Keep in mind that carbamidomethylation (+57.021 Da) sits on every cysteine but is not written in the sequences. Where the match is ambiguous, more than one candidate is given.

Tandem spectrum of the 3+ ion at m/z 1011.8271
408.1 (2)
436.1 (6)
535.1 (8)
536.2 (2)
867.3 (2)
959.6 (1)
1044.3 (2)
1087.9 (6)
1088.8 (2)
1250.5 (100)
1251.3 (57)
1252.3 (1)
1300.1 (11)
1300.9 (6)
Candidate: [+43.0058]-DNYVPEVSALDQEIIEVDPDTKEMLK (35%)
Observed mass: 3032.459 Da
Fragment matches: y19^2 at 1087.9, y22^2 at 1250.5, y23^2 at 1300.1, b3 at 436.1, b4 at 535.1, a3 at 408.1, b4 M+1 at 536.2

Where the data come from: Species in the dataset: Homo sapiens and Mus musculus. The study asks how polyglutamine-expanded huntingtin disrupts translation, leading to ribosome pausing, collisions and eIF5A depletion in Huntington's disease models. Proteomics was done on isolated polysomes, including RNase-digested polysomes, and on detergent-resistant aggregate fractions from HD mouse brain and cultured cells. Sample details: method: CID, ion trap MS/MS peak list (MaxQuant). Cleaved with trypsin. The fragment scans are low resolution (about ±0.5 m/z).